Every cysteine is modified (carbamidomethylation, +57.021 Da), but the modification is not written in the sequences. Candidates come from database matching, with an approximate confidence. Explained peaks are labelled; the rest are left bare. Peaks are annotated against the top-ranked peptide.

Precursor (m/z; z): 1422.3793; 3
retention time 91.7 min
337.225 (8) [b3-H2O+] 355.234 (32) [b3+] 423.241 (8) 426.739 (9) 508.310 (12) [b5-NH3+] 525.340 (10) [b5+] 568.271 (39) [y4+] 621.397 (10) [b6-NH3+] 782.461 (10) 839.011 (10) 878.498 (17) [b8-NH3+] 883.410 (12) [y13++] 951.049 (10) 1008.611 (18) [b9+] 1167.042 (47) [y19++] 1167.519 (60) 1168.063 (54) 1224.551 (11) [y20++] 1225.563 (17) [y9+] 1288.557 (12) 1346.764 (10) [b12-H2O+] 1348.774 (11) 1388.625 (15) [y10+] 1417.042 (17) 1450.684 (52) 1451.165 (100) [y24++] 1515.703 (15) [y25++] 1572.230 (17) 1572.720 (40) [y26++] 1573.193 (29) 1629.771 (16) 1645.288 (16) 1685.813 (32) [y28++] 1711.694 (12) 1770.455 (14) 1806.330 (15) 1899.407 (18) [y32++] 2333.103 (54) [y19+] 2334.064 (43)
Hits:
1. QILLGIQELLNEPN[+0.9840]IQDPAQAEAYTIYCQNRVEYEK	toss-up, 45%
2. QILLGIQELLNEPNIQ[+0.9840]DPAQAEAYTIYCQNRVEYEK	long shot, 35%
3. QILLGIQELLN[+0.9840]EPNIQDPAQAEAYTIYCQNRVEYEK	long shot, 5%
Too few site-determining ions to place the modification firmly.
Organism: Homo sapiens

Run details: The sample comes from Homo sapiens. Sample conditions: strain: U2OS; treatment: hydroxyurea; time: 2 h; extract: His10-SUMO-2 conjugate purification (denaturing). The proteins were cleaved with trypsin. Acquired with HCD fragmentation.